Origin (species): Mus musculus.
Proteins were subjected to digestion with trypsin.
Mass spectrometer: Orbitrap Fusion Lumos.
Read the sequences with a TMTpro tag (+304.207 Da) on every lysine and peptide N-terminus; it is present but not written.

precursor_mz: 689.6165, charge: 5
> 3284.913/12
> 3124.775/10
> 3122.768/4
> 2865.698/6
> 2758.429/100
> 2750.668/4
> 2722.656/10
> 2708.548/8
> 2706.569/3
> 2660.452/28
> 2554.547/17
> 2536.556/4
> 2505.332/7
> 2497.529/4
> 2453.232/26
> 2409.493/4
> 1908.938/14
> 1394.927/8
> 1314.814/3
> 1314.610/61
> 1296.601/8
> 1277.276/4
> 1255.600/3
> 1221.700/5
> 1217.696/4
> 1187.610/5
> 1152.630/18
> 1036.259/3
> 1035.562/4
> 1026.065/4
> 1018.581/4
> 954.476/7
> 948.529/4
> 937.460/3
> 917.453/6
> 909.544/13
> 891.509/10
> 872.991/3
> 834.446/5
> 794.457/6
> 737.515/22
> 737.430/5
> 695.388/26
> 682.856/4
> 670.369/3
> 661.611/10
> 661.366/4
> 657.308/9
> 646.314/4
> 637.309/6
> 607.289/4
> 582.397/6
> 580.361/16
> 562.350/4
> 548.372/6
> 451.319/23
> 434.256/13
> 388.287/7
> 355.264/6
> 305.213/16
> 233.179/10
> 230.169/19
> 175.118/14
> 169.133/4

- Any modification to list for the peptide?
  Modifications to report: none.

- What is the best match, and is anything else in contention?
  #1 KPQKPVKEEQSGPVDEK | 99%

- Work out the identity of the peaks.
  695.388 -> y_3, 451.319 -> y_1, 737.515 -> b_1, 305.213 -> cleaved tag, 580.361 -> y_2, 891.509 -> y_5, 1394.927 -> b_4, 794.457 -> y_4, 2409.493 -> b_10, 1035.562 -> y_7, 1277.276 -> b_12(2+), 948.529 -> y_6, 562.350 -> y_2-H2O

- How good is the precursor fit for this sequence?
  Theory gives m/z 689.6166; the error is then -0.2 ppm.